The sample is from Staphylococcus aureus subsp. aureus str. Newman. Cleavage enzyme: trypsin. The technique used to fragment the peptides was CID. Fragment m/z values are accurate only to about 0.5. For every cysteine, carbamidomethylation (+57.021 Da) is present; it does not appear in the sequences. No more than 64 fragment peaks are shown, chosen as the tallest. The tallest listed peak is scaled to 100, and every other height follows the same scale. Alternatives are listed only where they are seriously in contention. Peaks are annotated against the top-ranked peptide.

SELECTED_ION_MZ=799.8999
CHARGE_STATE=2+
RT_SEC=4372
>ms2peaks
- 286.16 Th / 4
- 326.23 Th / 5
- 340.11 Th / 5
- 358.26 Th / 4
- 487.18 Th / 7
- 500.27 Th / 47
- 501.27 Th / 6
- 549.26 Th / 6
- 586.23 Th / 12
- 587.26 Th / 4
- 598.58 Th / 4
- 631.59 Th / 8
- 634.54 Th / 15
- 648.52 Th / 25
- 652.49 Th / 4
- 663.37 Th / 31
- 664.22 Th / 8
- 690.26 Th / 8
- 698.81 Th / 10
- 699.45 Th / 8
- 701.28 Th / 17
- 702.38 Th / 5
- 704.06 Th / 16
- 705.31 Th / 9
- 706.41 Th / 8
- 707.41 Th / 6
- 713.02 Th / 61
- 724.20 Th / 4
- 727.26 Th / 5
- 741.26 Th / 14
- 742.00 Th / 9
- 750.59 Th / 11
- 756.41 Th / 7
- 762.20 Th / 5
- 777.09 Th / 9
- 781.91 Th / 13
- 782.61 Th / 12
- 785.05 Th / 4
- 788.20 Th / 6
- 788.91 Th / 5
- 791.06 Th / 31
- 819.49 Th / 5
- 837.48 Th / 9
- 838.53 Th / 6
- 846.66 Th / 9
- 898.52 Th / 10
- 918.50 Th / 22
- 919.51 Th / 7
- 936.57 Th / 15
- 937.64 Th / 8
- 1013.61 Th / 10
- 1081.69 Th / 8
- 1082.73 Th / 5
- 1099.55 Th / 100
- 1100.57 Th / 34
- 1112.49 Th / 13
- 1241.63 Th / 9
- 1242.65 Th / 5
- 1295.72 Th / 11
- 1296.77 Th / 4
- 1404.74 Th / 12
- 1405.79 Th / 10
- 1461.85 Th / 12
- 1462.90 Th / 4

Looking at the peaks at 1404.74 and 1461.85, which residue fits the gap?
Measured gap 57.11 versus residue mass 57.02: a match to glycine (G).

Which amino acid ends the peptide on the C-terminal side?
It is valine (V).

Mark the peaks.
1099.55 -> b(9) | 713.02 -> b(12)++ | 500.27 -> y(5) | 1100.57 -> b(9) isotope | 663.37 -> y(6) | 791.06 -> p-H2O++ | 648.52 -> b(11)++ | 918.50 -> b(8)-H2O | 701.28 -> b(6) | 936.57 -> b(8) | 1112.49 -> y(10) | 1461.85 -> y(13) | 586.23 -> b(5) | 1404.74 -> y(12) | 1295.72 -> b(11) | 1405.79 -> y(12) isotope | 898.52 -> y(8) | 1013.61 -> y(9) | 1241.63 -> y(11) | 837.48 -> b(7) | 937.64 -> b(8) isotope | 664.22 -> y(6) isotope | 487.18 -> b(4) | 501.27 -> y(5) isotope | 838.53 -> b(7) isotope | 702.38 -> b(6) isotope | 340.11 -> b(3)-H2O | 1242.65 -> y(11) isotope | 819.49 -> b(7)-H2O | 587.26 -> b(5) isotope | 286.16 -> y(3)-H2O | 1296.77 -> b(11) isotope | 358.26 -> b(3) | 1462.90 -> y(13) isotope

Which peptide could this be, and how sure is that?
{"HGYEVDK[+8.0142]VYPVEGV": "99%"}

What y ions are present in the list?
y5, y6, y8, y9, y10, y11, y12 and y13.